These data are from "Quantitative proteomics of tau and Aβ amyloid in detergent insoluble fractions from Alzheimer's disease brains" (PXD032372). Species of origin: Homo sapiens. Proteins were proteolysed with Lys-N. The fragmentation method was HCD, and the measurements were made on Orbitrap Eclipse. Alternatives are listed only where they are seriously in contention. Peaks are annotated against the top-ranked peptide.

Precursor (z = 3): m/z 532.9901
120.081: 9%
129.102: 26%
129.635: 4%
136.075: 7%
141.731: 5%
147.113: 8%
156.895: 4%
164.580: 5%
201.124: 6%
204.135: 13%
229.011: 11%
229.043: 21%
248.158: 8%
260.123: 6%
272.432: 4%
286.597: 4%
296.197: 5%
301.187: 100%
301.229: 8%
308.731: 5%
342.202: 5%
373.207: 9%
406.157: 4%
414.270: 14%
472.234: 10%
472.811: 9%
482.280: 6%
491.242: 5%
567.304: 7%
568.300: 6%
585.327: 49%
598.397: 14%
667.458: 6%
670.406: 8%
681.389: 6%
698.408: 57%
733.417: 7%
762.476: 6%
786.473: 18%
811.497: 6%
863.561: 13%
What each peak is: 147.113 -> y1 +K | 204.135 -> y2 +G | 301.187 -> y3 +P | 414.270 -> y4 +I | 598.397 -> y6 +AL | 786.473 -> y8 +ST | 670.406 -> y13++ | 472.234 -> b4 | 585.327 -> b5 +I | 698.408 -> b6 +L | 811.497 -> b7 +I | 129.102 -> y1-H2O | 567.304 -> b5-H2O | 568.300 -> b5-NH3 | 681.389 -> b6-NH3 | 201.124 -> IS internal | 260.123 -> STA internal | 342.202 -> DIL internal | 373.207 -> ISTA internal
Peptide call: KEVDILISTALIPGK [0.99]
Chemical formula: C73H129N17O22
Calculated monoisotopic mass: 1595.9498 Da
Precursor error: -0.8 ppm
Share of listed intensity explained: 70%
Backbone bonds with an ion: 10 of 14
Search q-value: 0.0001
Protein match: NAD(P) transhydrogenase, mitochondrial (NNT, Q13423)
Taxon: Homo sapiens
Neutral mass: 1595.948 Da
Order taken from the database: K1-E2, V3-D4, S8-T9, A10-L11